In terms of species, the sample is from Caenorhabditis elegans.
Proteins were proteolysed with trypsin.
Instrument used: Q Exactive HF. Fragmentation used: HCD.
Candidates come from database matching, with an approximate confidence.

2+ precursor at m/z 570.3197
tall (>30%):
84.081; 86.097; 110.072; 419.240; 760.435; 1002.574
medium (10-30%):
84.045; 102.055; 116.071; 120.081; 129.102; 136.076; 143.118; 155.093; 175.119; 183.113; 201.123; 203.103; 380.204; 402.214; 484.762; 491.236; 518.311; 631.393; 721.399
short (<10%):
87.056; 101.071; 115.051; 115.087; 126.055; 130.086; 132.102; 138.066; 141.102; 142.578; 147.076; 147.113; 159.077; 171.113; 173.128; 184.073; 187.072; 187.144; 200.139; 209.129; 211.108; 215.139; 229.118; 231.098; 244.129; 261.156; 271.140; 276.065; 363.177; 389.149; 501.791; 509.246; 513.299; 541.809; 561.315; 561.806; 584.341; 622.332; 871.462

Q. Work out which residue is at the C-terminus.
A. R = arginine.

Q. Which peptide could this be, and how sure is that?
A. HK[GG]EIVPFR
Certainty: high, 99%
Close rivals: none in contention

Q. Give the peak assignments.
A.
| m/z | ion |
|---|---|
| 84.045 | imm(E-H2O) |
| 86.097 | imm(L/I) |
| 102.055 | imm(E) |
| 110.072 | imm(H) |
| 120.081 | imm(F) |
| 175.119 | y1 |
| 363.177 | b2-NH3 |
| 380.204 | b2 |
| 402.214 | y3-NH3 |
| 419.240 | y3 |
| 491.236 | b3-H2O |
| 501.791 | y7^2+ |
| 509.246 | b3 |
| 518.311 | y4 |
| 561.315 | p-H2O^2+ |
| 561.806 | p-NH3^2+ |
| 584.341 | int K[GG]EIV |
| 622.332 | b4 |
| 631.393 | y5 |
| 721.399 | b5 |
| 760.435 | y6 |
| 1002.574 | y7 |

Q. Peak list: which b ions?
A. b2, b3, b4 and b5.

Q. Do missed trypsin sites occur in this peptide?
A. No, none.

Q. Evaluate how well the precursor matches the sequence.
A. Error +0.1 ppm vs. calculated m/z 570.3196.

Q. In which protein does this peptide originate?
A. Large ribosomal subunit protein uL22 (rpl-17, Q9BL19), residues 56 to 63.